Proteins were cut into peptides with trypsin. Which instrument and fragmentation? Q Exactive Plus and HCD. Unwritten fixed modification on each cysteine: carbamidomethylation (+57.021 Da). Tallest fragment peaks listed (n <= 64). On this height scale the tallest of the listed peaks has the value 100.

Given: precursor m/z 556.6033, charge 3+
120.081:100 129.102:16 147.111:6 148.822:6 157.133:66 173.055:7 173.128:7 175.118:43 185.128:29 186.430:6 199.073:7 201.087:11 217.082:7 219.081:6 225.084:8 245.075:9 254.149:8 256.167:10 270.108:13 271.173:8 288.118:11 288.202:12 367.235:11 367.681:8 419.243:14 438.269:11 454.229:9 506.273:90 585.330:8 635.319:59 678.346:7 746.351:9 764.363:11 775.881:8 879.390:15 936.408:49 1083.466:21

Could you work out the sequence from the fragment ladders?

Precursor m/z 556.6033, charge 3+, neutral mass 1666.788 Da.

y ions, from the C-terminus, starting at water plus a proton (19.018):
y1 175.118: +156.100 = R
y2 288.202: +113.084 = L/I
y3 419.243: +131.041 = M
y4 506.273: +87.030 = S
y5 635.319: +129.046 = E
y6 764.363: +129.044 = E
y7 879.390: +115.027 = D
y8 936.408: +57.018 = G
y9 1083.466: +147.058 = F
How far from the last y ion to MH+? 584.33 = a stretch of undetermined residues

From a start of one proton (1.007), the b ions read from the N-terminal end:
b2 185.128: +184.121 = a gap, perhaps A + L/I
b3 256.167: +71.039 = A
b 585.330: +329.163 = a stretch of undetermined residues

Putting the steps together: <gap 184.121>A<gap 329.163>FGDEESMLR. This is not a full sequence. I and L are not distinguished.

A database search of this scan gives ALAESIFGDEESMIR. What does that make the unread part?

184.121: AL, 184.121 by calculation
329.163: ESI, 329.159 by calculation
The peptide's calculated mass is 1666.787 Da.

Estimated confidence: 99%
Fragment annotation: 120.081 -> F immonium, 506.273 -> y4, 157.133 -> a2, 635.319 -> y5, 936.408 -> y8, 175.118 -> y1, 185.128 -> b2, 1083.466 -> y9, 879.390 -> y7, 419.243 -> y3, 270.108 -> int AES-H2O, 288.202 -> y2, 288.118 -> int AES, 201.087 -> int AE, 764.363 -> y6, 256.167 -> b3, 454.229 -> b5-H2O, 746.351 -> y6-H2O, 245.075 -> int DE, 585.330 -> b6, 271.173 -> y2-NH3, 217.082 -> int ES, 199.073 -> int ES-H2O, 173.055 -> int GD, 219.081 -> int SM